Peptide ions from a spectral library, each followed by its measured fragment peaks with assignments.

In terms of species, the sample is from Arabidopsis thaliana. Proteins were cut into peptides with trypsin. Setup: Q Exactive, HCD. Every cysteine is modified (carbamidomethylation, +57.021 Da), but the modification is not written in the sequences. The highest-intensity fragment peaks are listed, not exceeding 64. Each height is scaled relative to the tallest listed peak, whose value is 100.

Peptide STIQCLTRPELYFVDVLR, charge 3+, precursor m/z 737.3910
890.973, 100 "y14^2"
955.002, 90 "y15^2"
210.025, 45
387.271, 43 "y3"
946.490, 37 "y15-NH3^2"
1250.683, 32 "y10"
314.170, 28 "int VDV"
1011.546, 28 "y16^2"
810.957, 28 "y13^2"
748.429, 26 "y6"
754.922, 26
175.119, 24 "y1"
918.418, 24
754.412, 24 "y12^2"
1030.521, 24
1031.511, 24
178.053, 23
284.161, 23 "b3-H2O"
917.416, 21
911.494, 18 "y7"
601.366, 17 "y5"
189.087, 17 "b2"
171.149, 16
631.000, 16
960.502, 16 "b8"
731.381, 14 "precursor-H2O^3"
502.298, 14 "y4"
1102.544, 14
1203.593, 13
703.891, 13 "y11^2"
242.150, 13 "int IQ"
1101.544, 12
161.092, 12 "a2"
1258.645, 12
959.504, 11
632.321, 11
1202.586, 10
1522.748, 10
844.468, 10
817.371, 10
205.036, 9
201.124, 9
946.000, 9 "y15-H2O^2"
1024.577, 8 "y8"
173.129, 8
155.070, 8
187.144, 8 "int TI-CO"
171.076, 8 "b2-H2O"
288.203, 7 "y2"
1394.687, 7
340.187, 7 "int PEL"
685.331, 7 "b6-H2O"
485.260, 7
199.145, 7
816.368, 7
1523.729, 7
215.139, 6 "int TI"
938.480, 6
868.393, 6
229.119, 6
254.150, 6
245.129, 6
561.277, 6
939.150, 6
Est. probability: 99%